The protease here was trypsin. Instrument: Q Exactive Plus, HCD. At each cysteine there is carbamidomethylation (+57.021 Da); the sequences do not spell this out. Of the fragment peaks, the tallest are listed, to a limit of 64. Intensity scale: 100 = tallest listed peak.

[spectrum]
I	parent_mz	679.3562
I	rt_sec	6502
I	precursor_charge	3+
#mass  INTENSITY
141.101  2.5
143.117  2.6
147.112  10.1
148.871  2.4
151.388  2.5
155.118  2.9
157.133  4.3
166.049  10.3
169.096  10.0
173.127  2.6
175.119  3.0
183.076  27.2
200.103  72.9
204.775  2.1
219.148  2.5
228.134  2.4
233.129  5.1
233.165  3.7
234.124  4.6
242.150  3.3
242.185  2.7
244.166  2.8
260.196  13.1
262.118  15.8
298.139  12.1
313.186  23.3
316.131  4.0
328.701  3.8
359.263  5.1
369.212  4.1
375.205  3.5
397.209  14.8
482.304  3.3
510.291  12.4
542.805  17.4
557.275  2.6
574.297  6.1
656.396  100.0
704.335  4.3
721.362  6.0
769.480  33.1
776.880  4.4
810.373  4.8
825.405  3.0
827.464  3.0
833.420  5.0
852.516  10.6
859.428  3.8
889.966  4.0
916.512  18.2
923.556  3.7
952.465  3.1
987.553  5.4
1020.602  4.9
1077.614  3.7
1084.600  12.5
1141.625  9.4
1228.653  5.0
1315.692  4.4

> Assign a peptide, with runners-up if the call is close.
* AQIFNFSSGPAM(+15.99)LPAEVLK (confidence 99%)

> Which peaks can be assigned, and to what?
147.112 (y1 +K), 260.196 (y2 +L), 359.263 (y3 +V), 656.396 (y6 +PAE), 328.701 (y6^2), 769.480 (y7 +L), 916.512 (y8 +M(+15.99)), 987.553 (y9 +A), 1084.600 (y10 +P), 542.805 (y10^2), 1141.625 (y11 +G), 1228.653 (y12 +S), 1315.692 (y13 +S), 200.103 (b2 +AQ), 313.186 (b3 +I), 574.297 (b5 +FN), 721.362 (b6 +F), 242.185 (y2-H2O), 852.516 (y8-CH4SO), 923.556 (y9-CH4SO), 1020.602 (y10-CH4SO), 183.076 (b2-NH3), 557.275 (b5-NH3), 704.335 (b6-NH3), 141.101 (internal PA-CO), 169.096 (internal PA), 234.124 (internal FN-CO), 242.150 (internal QI), 262.118 (internal FN), 298.139 (internal PAE), 316.131 (internal PAM(+15.99)), 397.209 (internal PAEV), 510.291 (internal PAEVL)

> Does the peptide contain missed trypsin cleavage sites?
No, none.

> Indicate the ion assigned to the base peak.
The peak at m/z 656.396 is assigned to y6, which represents the last 6 residues (PAEVLK), charge 1+.